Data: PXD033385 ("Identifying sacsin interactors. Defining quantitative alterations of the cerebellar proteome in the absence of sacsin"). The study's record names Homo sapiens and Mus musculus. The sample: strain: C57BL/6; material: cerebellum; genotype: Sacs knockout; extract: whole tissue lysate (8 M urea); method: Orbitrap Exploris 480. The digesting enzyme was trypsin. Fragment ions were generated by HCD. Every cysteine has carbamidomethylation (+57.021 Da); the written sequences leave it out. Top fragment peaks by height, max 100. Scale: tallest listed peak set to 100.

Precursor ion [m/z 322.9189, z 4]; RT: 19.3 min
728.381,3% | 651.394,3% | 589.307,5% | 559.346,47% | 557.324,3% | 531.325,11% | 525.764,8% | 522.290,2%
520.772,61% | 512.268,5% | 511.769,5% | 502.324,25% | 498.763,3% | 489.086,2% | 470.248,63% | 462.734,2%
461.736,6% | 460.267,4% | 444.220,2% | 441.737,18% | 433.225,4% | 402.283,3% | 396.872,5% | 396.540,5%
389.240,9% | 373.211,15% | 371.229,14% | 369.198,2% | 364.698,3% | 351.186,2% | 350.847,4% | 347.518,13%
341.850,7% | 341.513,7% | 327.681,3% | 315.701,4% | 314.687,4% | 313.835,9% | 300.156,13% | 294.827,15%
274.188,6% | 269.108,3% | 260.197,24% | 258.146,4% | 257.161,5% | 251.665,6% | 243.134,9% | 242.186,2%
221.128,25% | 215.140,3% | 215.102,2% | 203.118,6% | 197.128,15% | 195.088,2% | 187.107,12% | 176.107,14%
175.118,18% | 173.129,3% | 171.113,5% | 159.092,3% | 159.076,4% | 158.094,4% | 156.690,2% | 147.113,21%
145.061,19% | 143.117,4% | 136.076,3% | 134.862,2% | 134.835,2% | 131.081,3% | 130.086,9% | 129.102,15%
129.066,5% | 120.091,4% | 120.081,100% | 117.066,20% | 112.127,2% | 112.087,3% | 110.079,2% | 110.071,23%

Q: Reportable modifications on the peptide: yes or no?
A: The answer is no.

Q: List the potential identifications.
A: TFTGHREWVR
Match confidence: 0.99

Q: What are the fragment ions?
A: 110.071 imm H | 112.087 imm R-NH3 | 120.081 imm F | 131.081 internal TG-CO | 158.094 y1-NH3 | 159.076 internal TG | 159.092 imm W | 175.118 y1 | 195.088 internal GH | 221.128 a2 | 257.161 y2-NH3 | 274.188 y2 | 294.827 y6^3 | 313.835 y7^3 | 347.518 y8^3 | 351.186 internal GHR | 364.698 y5-NH3^2 | 373.211 y5^2 | 396.540 y9^3 | 396.872 y9^3 M+1 | 433.225 y6-NH3^2 | 441.737 y6^2 | 460.267 y3 | 461.736 y7-NH3^2 | 470.248 y7^2 | 511.769 y8-H2O^2 | 512.268 y8-H2O^2 M+1 | 520.772 y8^2 | 589.307 y4 | 728.381 y5-NH3